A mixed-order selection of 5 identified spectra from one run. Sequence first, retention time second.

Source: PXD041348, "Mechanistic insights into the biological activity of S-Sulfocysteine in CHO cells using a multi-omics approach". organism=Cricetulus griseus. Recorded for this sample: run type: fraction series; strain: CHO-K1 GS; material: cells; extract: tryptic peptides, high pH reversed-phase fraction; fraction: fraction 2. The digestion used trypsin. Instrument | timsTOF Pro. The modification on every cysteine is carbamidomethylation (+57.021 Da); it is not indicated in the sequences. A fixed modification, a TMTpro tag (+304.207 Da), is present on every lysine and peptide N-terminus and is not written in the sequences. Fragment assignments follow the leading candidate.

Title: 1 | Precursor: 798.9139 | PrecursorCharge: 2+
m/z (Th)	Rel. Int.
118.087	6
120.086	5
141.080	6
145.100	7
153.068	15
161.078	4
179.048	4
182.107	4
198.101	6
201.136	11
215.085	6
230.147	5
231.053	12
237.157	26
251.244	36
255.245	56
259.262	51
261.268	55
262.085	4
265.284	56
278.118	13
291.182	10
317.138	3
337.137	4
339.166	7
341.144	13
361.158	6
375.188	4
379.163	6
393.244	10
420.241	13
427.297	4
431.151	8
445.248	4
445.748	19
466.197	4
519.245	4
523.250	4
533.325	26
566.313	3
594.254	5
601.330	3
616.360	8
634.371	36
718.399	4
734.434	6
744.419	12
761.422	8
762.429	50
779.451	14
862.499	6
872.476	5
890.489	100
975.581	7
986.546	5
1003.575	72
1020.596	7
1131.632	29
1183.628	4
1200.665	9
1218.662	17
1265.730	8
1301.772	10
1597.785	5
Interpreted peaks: {"y1": 118.087, "int(TC)": 262.085, "y2": 278.118, "y3-H2O": 361.158, "y3": 379.163, "b1": 420.241, "y4": 466.197, "b2": 533.325, "y5": 594.254, "b3-H2O": 616.360, "b3": 634.371, "a4": 734.434, "b4-H2O": 744.419, "b4": 762.429, "a5": 862.499, "b5-H2O": 872.476, "b5": 890.489, "a6": 975.581, "b6-NH3": 986.546, "b6": 1003.575, "b7": 1131.632, "b8-H2O": 1200.665, "b8": 1218.662}
Sequence: DITQQLQSTCV (0.99)
Retention time: 110.0 min

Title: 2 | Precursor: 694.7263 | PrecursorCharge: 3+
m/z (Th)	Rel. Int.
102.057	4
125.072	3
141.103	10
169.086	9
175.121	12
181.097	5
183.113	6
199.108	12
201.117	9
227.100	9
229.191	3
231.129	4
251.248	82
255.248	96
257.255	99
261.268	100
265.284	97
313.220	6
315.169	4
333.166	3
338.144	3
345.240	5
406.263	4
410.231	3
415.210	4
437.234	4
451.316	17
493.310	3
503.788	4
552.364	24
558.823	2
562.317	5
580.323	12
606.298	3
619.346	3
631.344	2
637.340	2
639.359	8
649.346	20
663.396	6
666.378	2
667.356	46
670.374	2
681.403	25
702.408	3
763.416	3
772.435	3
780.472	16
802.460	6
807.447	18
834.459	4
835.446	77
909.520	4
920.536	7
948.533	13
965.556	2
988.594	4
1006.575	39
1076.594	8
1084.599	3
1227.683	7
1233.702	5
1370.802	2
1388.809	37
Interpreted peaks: {"b1": 406.263, "y1": 451.316, "y6^2": 503.788, "y2": 552.364, "y7-H2O^2": 558.823, "b3-H2O": 562.317, "b3": 580.323, "a4": 639.359, "b4-H2O": 649.346, "y3-H2O": 663.396, "b4": 667.356, "y3": 681.403, "y4": 780.472, "a6": 807.447, "b6": 835.446, "y5": 909.520, "a7": 920.536, "b7": 948.533, "y6": 1006.575, "b8": 1076.594}
Sequence: TSSSPAIQPEVETK (0.99)
Retention time: 83.5 min

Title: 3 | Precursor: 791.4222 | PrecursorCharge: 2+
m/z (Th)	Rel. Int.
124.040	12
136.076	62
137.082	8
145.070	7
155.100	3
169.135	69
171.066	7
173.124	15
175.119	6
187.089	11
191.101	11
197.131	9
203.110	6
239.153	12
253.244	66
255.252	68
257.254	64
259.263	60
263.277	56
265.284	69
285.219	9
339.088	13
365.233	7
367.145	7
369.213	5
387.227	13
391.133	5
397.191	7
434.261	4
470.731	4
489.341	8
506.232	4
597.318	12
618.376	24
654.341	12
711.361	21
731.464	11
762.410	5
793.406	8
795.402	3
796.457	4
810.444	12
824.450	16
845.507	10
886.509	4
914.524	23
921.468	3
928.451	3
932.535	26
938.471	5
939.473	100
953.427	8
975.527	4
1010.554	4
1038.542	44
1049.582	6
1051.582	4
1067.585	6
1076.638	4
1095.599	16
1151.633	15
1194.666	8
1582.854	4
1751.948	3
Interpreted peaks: {"immonium Y": 136.076, "b1": 434.261, "b2": 597.318, "b3": 654.341, "b4": 711.361, "a5": 796.457, "b5": 824.450, "b6-H2O": 921.468, "b6": 939.473, "b7": 1038.542, "b8": 1151.633}
Sequence: EYGGLDVLINNA (0.99)
Retention time: 145.8 min

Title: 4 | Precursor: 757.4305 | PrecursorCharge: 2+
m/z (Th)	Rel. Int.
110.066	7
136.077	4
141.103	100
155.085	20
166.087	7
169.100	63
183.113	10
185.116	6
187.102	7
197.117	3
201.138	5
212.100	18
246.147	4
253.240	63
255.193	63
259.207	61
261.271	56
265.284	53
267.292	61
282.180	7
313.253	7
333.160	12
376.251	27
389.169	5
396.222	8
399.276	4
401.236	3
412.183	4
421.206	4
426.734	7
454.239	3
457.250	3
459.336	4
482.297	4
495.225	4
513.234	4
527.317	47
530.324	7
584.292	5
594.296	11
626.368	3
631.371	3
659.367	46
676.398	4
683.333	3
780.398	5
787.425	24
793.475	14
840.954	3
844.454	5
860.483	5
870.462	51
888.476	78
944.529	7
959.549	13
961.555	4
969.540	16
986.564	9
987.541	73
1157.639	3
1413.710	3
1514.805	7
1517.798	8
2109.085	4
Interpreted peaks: {"y2": 246.147, "int(PAL)": 282.180, "b1": 376.251, "int(PALN)": 396.222, "int(PGEQ)": 412.183, "y5": 527.317, "b3": 530.324, "a4": 631.371, "b4": 659.367, "b5": 787.425, "a6": 860.483, "b6-H2O": 870.462, "b6": 888.476, "a7": 959.549, "b7": 987.541}
Sequence: APGEQTVPALNL (0.99)
Retention time: 128.0 min

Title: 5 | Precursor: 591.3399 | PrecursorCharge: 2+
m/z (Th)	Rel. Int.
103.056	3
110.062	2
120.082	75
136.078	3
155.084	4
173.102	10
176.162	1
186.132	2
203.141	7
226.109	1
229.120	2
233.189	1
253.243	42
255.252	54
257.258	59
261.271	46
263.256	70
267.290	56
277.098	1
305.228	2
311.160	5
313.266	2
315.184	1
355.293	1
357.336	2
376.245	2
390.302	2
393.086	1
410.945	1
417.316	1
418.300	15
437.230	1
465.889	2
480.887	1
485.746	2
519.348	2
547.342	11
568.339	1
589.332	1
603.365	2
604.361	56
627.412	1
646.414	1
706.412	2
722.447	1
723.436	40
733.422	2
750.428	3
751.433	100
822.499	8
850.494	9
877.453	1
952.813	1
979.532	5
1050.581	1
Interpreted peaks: {"immonium F": 120.082, "y2": 203.141, "a1": 390.302, "b1": 418.300, "a2": 519.348, "b2": 547.342, "b3": 604.361, "a4": 723.436, "b4-H2O": 733.422, "b4": 751.433, "b5": 850.494, "b6": 979.532, "b7": 1050.581}
Sequence: IEGFVEAL (0.98)
Retention time: 160.4 min